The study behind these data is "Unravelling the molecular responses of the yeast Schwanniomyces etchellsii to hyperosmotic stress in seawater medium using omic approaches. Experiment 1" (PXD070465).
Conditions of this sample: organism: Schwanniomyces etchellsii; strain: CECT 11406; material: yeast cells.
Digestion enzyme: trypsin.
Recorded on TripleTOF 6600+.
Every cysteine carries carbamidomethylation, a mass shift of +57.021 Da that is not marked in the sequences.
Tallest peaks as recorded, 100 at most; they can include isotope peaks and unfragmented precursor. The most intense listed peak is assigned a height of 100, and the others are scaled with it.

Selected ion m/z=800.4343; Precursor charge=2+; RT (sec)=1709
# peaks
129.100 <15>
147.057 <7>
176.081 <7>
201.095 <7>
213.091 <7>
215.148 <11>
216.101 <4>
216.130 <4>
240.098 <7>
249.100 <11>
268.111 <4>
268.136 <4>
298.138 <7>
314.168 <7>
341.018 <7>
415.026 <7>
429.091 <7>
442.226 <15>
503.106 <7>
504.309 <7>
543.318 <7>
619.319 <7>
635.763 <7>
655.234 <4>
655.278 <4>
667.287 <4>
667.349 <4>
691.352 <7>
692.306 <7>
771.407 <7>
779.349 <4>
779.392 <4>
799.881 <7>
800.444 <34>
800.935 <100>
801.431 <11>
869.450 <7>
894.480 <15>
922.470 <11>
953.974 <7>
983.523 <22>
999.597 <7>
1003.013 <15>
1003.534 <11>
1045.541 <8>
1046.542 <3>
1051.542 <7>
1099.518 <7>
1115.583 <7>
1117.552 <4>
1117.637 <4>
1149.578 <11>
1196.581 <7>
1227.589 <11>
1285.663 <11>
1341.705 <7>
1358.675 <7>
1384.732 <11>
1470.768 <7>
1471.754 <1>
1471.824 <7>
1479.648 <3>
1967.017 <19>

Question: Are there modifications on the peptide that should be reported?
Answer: No, none.

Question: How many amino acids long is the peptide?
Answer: The peptide is 13 residues long.

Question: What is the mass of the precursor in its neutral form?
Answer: 1598.854 Da, where the mass equals 2 times (m/z − 1.00728).

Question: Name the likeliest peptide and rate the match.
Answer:
  KSVLDYYTEQLIK, near certain

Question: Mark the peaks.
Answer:
* 129.100 = y1-H2O+
* 216.130 = b2+
* 543.318 = b5+
* 869.450 = b7+
* 894.480 = y7+
* 1099.518 = b9+
* 1227.589 = b10+
* 1285.663 = y10+
* 1384.732 = y11+

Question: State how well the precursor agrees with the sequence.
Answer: m/z calculated: 800.4351. Resulting error: -1.0 ppm.

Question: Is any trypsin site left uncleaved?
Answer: Missed cleavage count: 1; located after K1.